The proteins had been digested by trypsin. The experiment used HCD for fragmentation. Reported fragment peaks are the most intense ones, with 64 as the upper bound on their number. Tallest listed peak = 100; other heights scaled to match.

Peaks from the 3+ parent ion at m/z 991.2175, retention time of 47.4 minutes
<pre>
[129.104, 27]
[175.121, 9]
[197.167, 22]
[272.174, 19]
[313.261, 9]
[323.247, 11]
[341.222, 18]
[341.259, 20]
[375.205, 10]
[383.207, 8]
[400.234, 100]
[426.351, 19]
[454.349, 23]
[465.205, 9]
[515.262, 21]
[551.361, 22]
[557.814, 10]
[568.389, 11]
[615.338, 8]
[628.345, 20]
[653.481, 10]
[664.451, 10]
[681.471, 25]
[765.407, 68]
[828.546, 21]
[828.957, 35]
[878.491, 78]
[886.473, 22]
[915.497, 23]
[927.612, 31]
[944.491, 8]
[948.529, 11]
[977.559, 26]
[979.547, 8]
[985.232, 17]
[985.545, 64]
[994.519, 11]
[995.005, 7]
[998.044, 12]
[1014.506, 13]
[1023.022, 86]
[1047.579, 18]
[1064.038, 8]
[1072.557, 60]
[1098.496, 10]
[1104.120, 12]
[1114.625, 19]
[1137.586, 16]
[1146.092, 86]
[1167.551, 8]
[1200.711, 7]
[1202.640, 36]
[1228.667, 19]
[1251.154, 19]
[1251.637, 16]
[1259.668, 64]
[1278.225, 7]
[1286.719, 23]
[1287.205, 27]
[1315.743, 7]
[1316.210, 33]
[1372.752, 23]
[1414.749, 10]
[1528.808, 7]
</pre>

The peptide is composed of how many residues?
26 residues long.

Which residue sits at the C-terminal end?
Arginine, i.e. R.

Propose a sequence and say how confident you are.
- KVLINLFVGTDDKNSVNHVIHIDQPR (near certain, 99%)

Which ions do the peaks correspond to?
175.121 y1 | 272.174 y2 | 400.234 y3 | 515.262 y4 | 628.345 y5 | 765.407 y6 | 383.207 y6++ | 878.491 y7 | 977.559 y8 | 1114.625 y9 | 557.814 y9++ | 1228.667 y10 | 1414.749 y12 | 1528.808 y13 | 828.957 y14++ | 886.473 y15++ | 994.519 y17++ | 1023.022 y18++ | 1072.557 y19++ | 1146.092 y20++ | 1202.640 y21++ | 1259.668 y22++ | 1316.210 y23++ | 1372.752 y24++ | 915.497 y24+++ | 341.259 b3 | 454.349 b4 | 568.389 b5 | 681.471 b6 | 828.546 b7 | 927.612 b8 | 1200.711 b11 | 1315.743 b12 | 998.044 b18++ | 1047.579 b19++ | 1104.120 b20++ | 1286.719 b23++ | 1014.506 y18-NH3++ | 1064.038 y19-NH3++ | 1137.586 y20-NH3++ | 1251.154 y22-NH3++ | 323.247 b3-H2O | 551.361 b5-NH3 | 664.451 b6-NH3 | 313.261 a3 | 426.351 a4 | 653.481 a6 | 985.232 parent-H2O+++ | 985.545 parent-NH3+++ | 341.222 LIN internal | 375.205 NLF internal